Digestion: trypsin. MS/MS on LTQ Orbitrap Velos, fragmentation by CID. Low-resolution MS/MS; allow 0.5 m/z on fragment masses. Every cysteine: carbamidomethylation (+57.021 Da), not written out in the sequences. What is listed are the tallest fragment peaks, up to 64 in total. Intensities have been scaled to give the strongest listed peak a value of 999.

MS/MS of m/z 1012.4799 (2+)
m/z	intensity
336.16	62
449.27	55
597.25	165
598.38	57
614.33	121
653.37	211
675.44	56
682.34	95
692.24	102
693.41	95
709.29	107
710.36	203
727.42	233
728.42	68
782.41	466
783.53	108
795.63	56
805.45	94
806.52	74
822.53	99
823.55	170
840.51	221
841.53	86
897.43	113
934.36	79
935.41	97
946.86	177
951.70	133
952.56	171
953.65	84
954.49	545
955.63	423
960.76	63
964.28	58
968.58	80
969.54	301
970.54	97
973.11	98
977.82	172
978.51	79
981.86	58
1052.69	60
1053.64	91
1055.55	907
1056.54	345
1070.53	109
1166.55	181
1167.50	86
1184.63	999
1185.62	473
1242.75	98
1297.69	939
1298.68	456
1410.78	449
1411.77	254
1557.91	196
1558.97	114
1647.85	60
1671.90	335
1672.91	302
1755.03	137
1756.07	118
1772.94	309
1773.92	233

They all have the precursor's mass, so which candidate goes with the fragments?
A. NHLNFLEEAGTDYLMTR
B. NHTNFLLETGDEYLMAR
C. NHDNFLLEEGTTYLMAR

Answer: B
Totals of matched b and y ions: 2 for A, 18 for B and 4 for C.

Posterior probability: 0.99
Fragment assignments: 336.16 [b3-NH3]; 449.27 [b4-H2O]; 597.25 [b5-NH3]; 598.38 [b5-NH3 iso1]; 614.33 [b5]; 653.37 [y5]; 709.29 [b6-H2O]; 710.36 [b6-NH3]; 727.42 [b6]; 728.42 [b6 iso1]; 782.41 [y6]; 783.53 [y6 iso1]; 822.53 [b7-H2O]; 823.55 [b7-NH3]; 840.51 [b7]; 841.53 [b7 iso1]; 897.43 [y7]; 952.56 [b8-NH3]; 953.65 [b8-NH3 iso1]; 954.49 [y8]; 955.63 [y8 iso1]; 969.54 [b8]; 970.54 [b8 iso1]; 1052.69 [b9-H2O]; 1053.64 [b9-NH3]; 1055.55 [y9]; 1056.54 [y9 iso1]; 1070.53 [b9]; 1166.55 [y10-H2O]; 1167.50 [y10-H2O iso1]; 1184.63 [y10]; 1185.62 [y10 iso1]; 1242.75 [b11]; 1297.69 [y11]; 1298.68 [y11 iso1]; 1410.78 [y12]; 1411.77 [y12 iso1]; 1557.91 [y13]; 1558.97 [y13 iso1]; 1647.85 [b14]; 1671.90 [y14]; 1672.91 [y14 iso1]; 1772.94 [y15]; 1773.92 [y15 iso1]